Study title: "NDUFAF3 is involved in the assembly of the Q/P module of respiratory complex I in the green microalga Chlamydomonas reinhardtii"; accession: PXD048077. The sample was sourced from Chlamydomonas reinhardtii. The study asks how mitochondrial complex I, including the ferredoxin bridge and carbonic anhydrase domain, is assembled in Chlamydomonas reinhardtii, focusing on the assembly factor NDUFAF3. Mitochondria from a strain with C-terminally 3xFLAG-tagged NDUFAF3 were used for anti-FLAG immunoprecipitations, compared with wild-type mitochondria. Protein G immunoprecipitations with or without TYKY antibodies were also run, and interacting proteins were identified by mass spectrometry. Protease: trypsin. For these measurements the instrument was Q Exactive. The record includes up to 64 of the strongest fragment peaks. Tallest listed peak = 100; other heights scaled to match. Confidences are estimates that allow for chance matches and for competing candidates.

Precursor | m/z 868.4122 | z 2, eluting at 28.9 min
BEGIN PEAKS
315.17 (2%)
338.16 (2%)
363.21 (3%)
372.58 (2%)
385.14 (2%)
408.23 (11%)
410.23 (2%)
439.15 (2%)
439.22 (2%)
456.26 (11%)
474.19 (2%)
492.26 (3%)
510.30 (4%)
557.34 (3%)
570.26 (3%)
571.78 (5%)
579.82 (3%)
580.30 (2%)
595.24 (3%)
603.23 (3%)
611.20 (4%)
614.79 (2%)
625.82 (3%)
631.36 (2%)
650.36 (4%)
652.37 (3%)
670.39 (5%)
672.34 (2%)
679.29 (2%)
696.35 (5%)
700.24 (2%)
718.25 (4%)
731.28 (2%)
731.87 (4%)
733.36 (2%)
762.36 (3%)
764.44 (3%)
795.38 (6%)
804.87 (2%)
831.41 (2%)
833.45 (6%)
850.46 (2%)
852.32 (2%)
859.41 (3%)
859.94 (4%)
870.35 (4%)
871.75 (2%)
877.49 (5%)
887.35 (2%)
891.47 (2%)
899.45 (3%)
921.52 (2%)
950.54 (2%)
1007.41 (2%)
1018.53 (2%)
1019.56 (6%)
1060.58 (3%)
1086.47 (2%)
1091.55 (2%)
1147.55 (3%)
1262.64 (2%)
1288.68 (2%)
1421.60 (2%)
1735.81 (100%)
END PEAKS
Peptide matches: {"SDAEAEDPASIEAFRK": "strong, 90%"}
Mods: none
Elemental formula: C73H114N20O29
Calculated monoisotopic mass: 1734.8061 Da
Precursor error: +2.2 ppm
Share of listed intensity explained: 47%
Bond coverage: 7 of 15
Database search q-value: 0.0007
Protein: Uncharacterized protein (CHLRE_09g407650v5, A0A2K3DFE0)
Protein's organism: Chlamydomonas reinhardtii
Fragment annotation: y5 at 650.36 | y7 at 850.46 | y8 at 921.52 | y11 at 1262.64 | y13++ at 731.87 | b5 at 474.19 | b6 at 603.23 | b7 at 718.25 | b11 at 1086.47 | y7-NH3 at 833.45 | b4-H2O at 385.14 | b7-H2O at 700.24 | prec-H2O++ at 859.41 | prec at 1735.81